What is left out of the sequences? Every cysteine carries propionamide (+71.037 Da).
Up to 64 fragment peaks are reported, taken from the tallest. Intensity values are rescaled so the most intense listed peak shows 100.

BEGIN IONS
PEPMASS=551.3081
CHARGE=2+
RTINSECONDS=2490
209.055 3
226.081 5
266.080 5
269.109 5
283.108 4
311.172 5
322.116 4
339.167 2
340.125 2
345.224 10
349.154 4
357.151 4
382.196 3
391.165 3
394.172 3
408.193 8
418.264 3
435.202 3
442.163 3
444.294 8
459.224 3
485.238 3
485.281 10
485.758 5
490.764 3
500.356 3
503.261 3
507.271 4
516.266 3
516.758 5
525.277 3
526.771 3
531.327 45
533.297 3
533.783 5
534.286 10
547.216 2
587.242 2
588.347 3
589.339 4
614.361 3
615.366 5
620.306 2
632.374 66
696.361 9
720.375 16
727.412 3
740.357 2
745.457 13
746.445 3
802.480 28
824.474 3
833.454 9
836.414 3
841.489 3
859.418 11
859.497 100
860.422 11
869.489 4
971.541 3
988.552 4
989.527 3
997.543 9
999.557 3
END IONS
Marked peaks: 345.224: y3, 444.294: y4, 531.327: y5, 632.374: y6, 745.457: y7, 802.480: y8, 859.497: y9, 357.151: b4, 614.361: y6-H2O, 841.489: y9-H2O, 485.281: y10-H2O(2+), 226.081: b2-NH3, 283.108: b3-NH3, 340.125: b4-NH3, 740.357: b8-NH3
Proposed peptide: NQGGLTSVAVR [0.99]
PTMs: none
Molecular formula: C45H80N16O16
Backbone bonds with an ion: 7 of 10
Species: Homo sapiens
Measured neutral mass: 1100.602 Da
Peptide ends: one end was not made by the enzyme
Stretches of unproven order: N1-Q2, A9-R11

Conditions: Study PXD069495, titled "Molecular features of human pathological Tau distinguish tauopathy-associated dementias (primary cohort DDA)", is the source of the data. Source organism: Homo sapiens. Conditions of this sample: material: cerebral cortex; clinical group: Alzheimer disease; extract: sarkosyl-insoluble fraction. Cleavage enzyme: trypsin. Acquisition instrument: timsTOF Pro.